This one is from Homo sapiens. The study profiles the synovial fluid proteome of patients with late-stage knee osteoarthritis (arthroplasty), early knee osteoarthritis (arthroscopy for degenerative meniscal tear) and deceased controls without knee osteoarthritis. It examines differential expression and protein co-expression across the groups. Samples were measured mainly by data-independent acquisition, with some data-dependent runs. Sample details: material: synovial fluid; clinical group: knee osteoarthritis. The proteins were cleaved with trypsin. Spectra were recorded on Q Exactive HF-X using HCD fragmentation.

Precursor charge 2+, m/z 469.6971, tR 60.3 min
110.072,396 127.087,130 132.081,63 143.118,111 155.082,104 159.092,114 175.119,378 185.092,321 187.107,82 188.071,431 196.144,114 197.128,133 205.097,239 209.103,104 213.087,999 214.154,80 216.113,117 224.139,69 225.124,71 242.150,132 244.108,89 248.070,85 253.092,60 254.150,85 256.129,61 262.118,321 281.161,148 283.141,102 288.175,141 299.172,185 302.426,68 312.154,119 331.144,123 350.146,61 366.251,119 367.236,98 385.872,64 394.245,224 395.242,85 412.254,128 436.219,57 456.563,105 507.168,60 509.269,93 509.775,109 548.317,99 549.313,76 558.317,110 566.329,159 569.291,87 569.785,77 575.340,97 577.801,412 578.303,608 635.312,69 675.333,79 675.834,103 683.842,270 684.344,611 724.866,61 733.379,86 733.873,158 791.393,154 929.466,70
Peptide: SC[Carbamidomethyl]VC[Carbamidomethyl]AVGW
Certainty: 0.60
Lower-ranked matches: none in contention
Assignments:
159.092,W immonium
205.097,y1
244.108,y2-H2O
248.070,b2
262.118,y2
507.168,b4